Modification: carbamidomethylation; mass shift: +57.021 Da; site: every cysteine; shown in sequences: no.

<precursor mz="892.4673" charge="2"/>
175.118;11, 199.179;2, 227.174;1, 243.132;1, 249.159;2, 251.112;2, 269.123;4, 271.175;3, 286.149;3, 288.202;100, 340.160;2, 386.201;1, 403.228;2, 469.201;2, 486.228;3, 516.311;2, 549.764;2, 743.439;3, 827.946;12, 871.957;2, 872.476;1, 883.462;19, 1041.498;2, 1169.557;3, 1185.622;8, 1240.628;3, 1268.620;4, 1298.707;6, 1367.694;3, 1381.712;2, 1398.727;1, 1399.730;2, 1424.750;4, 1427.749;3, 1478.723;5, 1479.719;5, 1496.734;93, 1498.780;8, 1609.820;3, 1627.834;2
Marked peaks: 175.12 (y1 +R) | 288.20 (y2 +I) | 403.23 (y3 +D) | 516.31 (y4 +L) | 743.44 (y7 +GAV) | 872.48 (y8 +E) | 1185.62 (y11 +S(-h2o)ML) | 1298.71 (y12 +I) | 1427.75 (y13 +E) | 1498.78 (y14 +A) | 827.95 (y15++ +R) | 286.15 (b2 +ER) | 486.23 (b4 +AE) | 1041.50 (b9) | 549.76 (b10++ +G) | 1169.56 (b11 +A) | 1268.62 (b12 +V) | 1381.71 (b13 +L) | 1496.73 (b14 +D) | 1609.82 (b15 +I) | 271.18 (y2-NH3) | 386.20 (y3-NH3) | 269.12 (b2-NH3) | 340.16 (b3-NH3) | 469.20 (b4-NH3) | 1478.72 (b14-H2O) | 1479.72 (b14-NH3) | 1240.63 (a12) | 883.46 (precursor-H2O++) | 243.13 (EI internal)
Possible sequences:
#1 ERAEIS(-h2o)MLEGAVLDIR (0.80)

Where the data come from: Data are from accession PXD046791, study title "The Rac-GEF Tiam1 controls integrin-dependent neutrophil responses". This sample is of Mus musculus origin. Sample conditions: material: neutrophils; treatment: fMLP; bait GST-Rac1-G15A; extract: GST-Rac1-G15A pull-down, high-pH reversed-phase fractions. Protease used: trypsin. Instrument = Orbitrap Fusion Lumos; fragmentation = HCD.